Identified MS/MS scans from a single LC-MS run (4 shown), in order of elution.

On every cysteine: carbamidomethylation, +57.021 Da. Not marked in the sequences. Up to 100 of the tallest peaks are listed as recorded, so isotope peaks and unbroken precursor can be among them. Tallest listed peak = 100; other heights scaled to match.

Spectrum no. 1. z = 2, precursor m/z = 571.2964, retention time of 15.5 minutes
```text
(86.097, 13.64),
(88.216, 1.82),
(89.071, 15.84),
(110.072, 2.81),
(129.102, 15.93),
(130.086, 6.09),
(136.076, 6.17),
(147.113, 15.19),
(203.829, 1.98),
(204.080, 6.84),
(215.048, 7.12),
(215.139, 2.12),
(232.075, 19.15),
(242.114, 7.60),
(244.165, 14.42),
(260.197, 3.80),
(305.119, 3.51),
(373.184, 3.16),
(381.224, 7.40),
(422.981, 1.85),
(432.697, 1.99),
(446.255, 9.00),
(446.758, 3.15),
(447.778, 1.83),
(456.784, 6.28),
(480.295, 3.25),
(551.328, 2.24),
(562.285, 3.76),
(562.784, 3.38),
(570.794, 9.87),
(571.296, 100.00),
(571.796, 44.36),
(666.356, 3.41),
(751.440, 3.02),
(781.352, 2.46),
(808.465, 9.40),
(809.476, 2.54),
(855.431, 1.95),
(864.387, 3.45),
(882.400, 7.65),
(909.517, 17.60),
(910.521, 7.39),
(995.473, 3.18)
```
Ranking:
  ACTGSLAVHPK via the M+1 peak (99%)
Mods: only the fixed ones
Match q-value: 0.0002
Matched peaks:
mz,ion
571.296,precursor(2+) isotope
571.796,precursor(2+) 2nd isotope
232.075,b2
909.517,y9
129.102,y1-18
147.113,y1
244.165,y2
86.097,Imm-L/I
570.794,precursor(2+)
808.465,y8
446.255,y9-18(2+)
381.224,y3
910.521,y9 isotope
204.080,a2
130.086,y1-17
562.285,precursor-17(2+)
562.784,precursor-17(2+) isotope
480.295,y4
446.758,y9-18(2+) isotope
751.440,y7
110.072,Imm-H
551.328,y5

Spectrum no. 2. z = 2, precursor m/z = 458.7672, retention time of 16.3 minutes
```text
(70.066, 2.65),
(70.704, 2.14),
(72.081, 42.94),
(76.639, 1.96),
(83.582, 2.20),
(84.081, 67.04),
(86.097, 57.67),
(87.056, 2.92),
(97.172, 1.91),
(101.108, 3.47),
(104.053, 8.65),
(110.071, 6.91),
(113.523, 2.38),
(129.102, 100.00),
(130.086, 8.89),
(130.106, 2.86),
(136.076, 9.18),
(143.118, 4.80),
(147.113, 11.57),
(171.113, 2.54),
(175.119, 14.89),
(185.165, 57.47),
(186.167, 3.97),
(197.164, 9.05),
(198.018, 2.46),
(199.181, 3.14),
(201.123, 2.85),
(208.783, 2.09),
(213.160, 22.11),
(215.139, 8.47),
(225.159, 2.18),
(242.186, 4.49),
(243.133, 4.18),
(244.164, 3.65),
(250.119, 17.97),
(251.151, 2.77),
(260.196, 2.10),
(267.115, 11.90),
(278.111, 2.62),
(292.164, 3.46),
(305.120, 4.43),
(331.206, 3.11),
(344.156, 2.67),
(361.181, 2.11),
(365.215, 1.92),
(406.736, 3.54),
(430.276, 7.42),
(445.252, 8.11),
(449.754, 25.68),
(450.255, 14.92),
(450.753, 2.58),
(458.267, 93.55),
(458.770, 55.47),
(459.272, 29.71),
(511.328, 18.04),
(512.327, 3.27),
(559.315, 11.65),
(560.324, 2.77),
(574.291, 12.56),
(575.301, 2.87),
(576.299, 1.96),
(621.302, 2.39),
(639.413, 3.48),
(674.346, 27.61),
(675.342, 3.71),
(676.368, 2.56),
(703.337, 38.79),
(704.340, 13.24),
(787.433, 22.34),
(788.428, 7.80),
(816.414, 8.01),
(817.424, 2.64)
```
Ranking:
  KLDEVVGR via the M+1 peak (99%)
Mods: none
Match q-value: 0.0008
Matched peaks:
mz,ion
458.267,precursor(2+)
84.081,Imm-K-17
86.097,Imm-L/I
458.770,precursor(2+) isotope
72.081,Imm-V
459.272,precursor(2+) 2nd isotope
674.346,y6
449.754,precursor-17(2+)
787.433,y7
450.255,precursor-17(2+) isotope
175.119,y1
559.315,y5
430.276,y4
242.186,b2
101.108,a1
331.206,y3
450.753,precursor-17(2+) 2nd isotope
225.159,b2-17

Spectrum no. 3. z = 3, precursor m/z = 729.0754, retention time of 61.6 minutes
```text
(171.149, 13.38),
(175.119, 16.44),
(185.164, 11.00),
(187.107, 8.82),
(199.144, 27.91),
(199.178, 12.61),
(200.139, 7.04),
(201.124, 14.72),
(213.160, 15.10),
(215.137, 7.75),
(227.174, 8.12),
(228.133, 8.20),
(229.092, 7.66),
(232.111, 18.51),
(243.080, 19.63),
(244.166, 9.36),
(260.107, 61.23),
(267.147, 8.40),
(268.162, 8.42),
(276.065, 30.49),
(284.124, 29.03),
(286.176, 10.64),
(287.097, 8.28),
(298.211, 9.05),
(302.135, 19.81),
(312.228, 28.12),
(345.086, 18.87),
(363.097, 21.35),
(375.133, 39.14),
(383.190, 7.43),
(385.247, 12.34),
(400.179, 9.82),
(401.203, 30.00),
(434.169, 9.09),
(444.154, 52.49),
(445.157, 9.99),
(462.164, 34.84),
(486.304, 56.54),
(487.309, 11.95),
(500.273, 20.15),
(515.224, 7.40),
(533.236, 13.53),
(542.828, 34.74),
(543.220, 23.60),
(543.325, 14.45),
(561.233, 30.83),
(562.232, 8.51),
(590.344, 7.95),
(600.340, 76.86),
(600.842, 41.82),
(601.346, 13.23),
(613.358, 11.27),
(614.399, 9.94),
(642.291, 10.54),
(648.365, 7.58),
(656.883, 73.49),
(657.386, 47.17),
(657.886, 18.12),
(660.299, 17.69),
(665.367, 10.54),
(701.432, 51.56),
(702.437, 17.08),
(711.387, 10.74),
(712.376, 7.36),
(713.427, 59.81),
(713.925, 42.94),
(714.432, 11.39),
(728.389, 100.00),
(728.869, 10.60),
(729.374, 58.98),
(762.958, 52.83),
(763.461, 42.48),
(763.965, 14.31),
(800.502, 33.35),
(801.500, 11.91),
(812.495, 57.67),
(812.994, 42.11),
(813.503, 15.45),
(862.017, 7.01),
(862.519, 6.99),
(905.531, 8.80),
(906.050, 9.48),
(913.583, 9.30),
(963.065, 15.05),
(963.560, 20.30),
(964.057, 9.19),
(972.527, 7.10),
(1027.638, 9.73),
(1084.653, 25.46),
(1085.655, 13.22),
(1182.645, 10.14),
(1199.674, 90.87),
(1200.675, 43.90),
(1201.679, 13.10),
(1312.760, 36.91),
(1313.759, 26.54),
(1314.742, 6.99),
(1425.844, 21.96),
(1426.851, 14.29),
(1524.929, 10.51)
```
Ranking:
  VCDSVVVLLN[Deamidated]GNLVSKPLTR via the M+1 peak (90%)
Mods: deamidation on N10
Matched peaks:
mz,ion
1199.674,y11
600.340,y11(2+)
656.883,y12(2+)
260.107,b2
713.427,y13(2+)
812.495,y15(2+)
486.304,y4
762.958,y14(2+)
444.154,b4-18
701.432,y6
657.386,y12(2+) isotope
1200.675,y11 isotope
713.925,y13(2+) isotope
763.461,y14(2+) isotope
812.994,y15(2+) isotope
600.842,y11(2+) isotope
375.133,b3
1312.760,y12
462.164,b4
542.828,y10(2+)
800.502,y7
561.233,b5
276.065,CD internal
401.203,DSVV internal
284.124,DSV-18 internal
312.228,VVL internal
199.144,VV internal
1313.759,y12 isotope
1084.653,y10
543.220,b5-18
1425.844,y13
363.097,CDS internal
963.560,y18(2+) isotope
302.135,DSV internal
345.086,CDS-18 internal
232.111,a2
657.886,y12(2+) 2nd isotope
660.299,b6
702.437,y6 isotope
175.119,y1
813.503,y15(2+) 2nd isotope
213.160,VL internal
963.065,y18(2+)
543.325,y10(2+) isotope
763.965,y14(2+) 2nd isotope
1426.851,y13 isotope
533.236,a5
171.149,VV-28 internal
601.346,y11(2+) 2nd isotope
1085.655,y10 isotope
1201.679,y11 2nd isotope
199.178,LL-28 internal
385.247,SVVV internal
487.309,y4 isotope
801.500,y7 isotope
714.432,y13(2+) 2nd isotope
185.164,VL-28 internal
286.176,SVV internal
642.291,b6-18
1524.929,y14
1182.645,y11-17
445.157,b4-18 isotope
614.399,y5
1027.638,y9
913.583,y8
964.057,y18(2+) 2nd isotope
434.169,a4
298.211,VVV internal
187.107,SV internal
905.531,y17(2+)
562.232,b5 isotope
287.097,N[Deamidated]GN internal
228.133,NL internal
227.174,LL internal
215.137,LT internal
648.365,y12-17(2+)
200.139,NL-28 internal
862.017,y16(2+)
862.519,y16(2+) isotope

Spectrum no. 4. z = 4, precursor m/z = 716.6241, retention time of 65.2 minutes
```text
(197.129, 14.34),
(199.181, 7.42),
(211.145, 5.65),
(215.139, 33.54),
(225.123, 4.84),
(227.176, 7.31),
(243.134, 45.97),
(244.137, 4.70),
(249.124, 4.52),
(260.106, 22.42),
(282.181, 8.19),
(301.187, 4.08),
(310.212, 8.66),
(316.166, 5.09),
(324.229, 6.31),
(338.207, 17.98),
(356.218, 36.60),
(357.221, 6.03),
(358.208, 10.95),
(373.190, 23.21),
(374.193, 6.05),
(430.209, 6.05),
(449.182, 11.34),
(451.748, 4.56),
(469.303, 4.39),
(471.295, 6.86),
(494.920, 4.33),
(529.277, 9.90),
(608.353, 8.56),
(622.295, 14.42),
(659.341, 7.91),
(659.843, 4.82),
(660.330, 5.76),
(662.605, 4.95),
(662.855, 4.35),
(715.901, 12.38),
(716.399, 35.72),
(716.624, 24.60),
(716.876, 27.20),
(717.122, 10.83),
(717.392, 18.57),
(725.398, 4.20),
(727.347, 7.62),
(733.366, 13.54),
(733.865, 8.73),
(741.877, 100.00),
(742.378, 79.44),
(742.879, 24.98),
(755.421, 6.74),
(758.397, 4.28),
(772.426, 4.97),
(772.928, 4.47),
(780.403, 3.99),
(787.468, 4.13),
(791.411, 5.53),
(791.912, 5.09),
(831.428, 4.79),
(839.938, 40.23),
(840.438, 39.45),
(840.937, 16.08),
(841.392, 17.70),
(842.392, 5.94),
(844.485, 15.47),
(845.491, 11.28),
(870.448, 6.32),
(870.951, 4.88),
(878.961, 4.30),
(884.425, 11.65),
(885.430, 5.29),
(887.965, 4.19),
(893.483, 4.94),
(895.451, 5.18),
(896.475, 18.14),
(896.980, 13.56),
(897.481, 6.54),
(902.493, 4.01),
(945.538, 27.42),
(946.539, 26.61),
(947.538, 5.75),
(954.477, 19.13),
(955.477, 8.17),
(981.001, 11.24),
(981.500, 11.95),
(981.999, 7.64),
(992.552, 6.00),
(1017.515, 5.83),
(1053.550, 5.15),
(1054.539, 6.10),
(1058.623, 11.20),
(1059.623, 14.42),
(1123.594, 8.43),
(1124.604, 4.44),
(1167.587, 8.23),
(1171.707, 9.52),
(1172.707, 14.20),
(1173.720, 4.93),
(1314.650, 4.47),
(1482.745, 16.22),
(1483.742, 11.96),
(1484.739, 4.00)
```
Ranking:
  TDNRPPVLVMHGLLGSSADFFHIGPGK via the M+1 peak (99%)
Mods: none
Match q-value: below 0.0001
Matched peaks:
mz,ion
981.500,b19(2+) isotope
981.001,b19(2+)
358.208,y4
608.353,y6
1123.594,b10
659.341,b12(2+)
981.999,b19(2+) 2nd isotope
471.295,y5
755.421,y7
870.448,y17(2+)
1054.539,b20(2+)
992.552,b9
1017.515,y9
660.330,y13(2+)
772.426,b14(2+)
893.483,b8
870.951,y17(2+) isotope
659.843,b12(2+) isotope
451.748,y8(2+)
772.928,b14(2+) isotope
1124.604,b10 isotope
878.961,b17-18(2+)
887.965,b17(2+)
301.187,y3
902.493,y8
780.403,b7

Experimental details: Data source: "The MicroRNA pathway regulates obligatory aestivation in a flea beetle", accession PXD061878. Organism of origin: Psylliodes chrysocephalus. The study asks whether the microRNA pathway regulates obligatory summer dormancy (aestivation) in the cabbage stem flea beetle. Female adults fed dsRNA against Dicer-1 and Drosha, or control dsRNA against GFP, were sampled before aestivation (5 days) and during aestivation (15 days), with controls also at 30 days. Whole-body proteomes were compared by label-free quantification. Experimental condition: material: whole body, adult females (pool of 4). Cleavage enzyme: trypsin. Spectra from Q Exactive, fragmentation method HCD.